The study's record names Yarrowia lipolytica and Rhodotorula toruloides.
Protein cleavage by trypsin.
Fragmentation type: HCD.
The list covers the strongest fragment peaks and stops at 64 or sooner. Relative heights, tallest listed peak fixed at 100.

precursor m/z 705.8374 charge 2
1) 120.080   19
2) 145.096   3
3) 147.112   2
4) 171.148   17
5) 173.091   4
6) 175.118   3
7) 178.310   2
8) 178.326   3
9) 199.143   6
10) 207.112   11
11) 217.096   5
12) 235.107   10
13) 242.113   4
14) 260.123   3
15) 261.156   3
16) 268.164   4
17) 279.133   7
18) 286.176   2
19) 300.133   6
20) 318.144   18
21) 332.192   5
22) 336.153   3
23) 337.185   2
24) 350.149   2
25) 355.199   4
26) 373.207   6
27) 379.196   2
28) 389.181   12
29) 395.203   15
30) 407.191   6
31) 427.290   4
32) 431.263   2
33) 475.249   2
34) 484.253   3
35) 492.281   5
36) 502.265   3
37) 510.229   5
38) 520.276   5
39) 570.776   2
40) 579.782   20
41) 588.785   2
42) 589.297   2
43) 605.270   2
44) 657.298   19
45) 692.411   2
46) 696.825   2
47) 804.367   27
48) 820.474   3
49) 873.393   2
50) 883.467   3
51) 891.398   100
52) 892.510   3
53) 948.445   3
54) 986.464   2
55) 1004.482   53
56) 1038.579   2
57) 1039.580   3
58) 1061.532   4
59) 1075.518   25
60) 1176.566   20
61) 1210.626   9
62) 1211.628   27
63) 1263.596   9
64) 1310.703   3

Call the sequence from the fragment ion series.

Precursor: m/z 705.8374; charge: 2+; neutral mass: 1409.660 Da.

The y-ion series, read from the C-terminus, with a start of 19.018 (water plus a proton):
y1 175.118: +156.100 = R
y3 395.203: +220.085 = possibly G + Y (order not shown)
y4 510.229: +115.026 = D
y5 657.298: +147.069 = F
y6 804.367: +147.069 = F
y7 891.398: +87.031 = S
y8 1004.482: +113.084 = L/I
y9 1075.518: +71.036 = A
y10 1176.566: +101.048 = T
y11 1263.596: +87.030 = S
What remains between the final y ion and the whole peptide (MH+)? 147.07 = F

In the b series, reading runs from the N-terminus and begins at a proton (1.007):
b2 235.107: +234.100 = possibly A + Y, or F + S, or H + P (order not shown)
b3 336.153: +101.046 = T
b4 407.191: +71.038 = A
b5 520.276: +113.085 = L/I

Reading, N- to C-terminus: FSTALSFFD<gap 220.085>R (unresolved stretches are given as masses). Each L may be isoleucine.

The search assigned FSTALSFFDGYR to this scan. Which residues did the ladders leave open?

- GY: calculated 220.085, observed 220.085
Calculated mass 1409.662 Da; observed 1409.660 Da.

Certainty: firm, 99%
Fragment assignments: [(891.398, "y7"), (1004.482, "y8"), (804.367, "y6"), (1075.518, "y9"), (1176.566, "y10"), (579.782, "y10-H2O++"), (657.298, "y5"), (120.080, "immonium F"), (318.144, "b3-H2O"), (395.203, "y3"), (389.181, "b4-H2O"), (207.112, "a2"), (235.107, "b2"), (1263.596, "y11"), (407.191, "b4"), (373.207, "int(STAL)"), (492.281, "a5"), (217.096, "b2-H2O"), (520.276, "b5"), (510.229, "y4"), (242.113, "int(STA-H2O)"), (173.091, "int(TA)"), (268.164, "int(TAL-H2O)"), (260.123, "int(STA)"), (145.096, "int(TA-CO)"), (336.153, "b3"), (502.265, "b5-H2O"), (175.118, "y1"), (873.393, "y7-H2O"), (986.464, "y8-H2O"), (286.176, "int(TAL)"), (379.196, "a4"), (589.297, "b6-H2O"), (588.785, "y10++"), (696.825, "parent-H2O++")]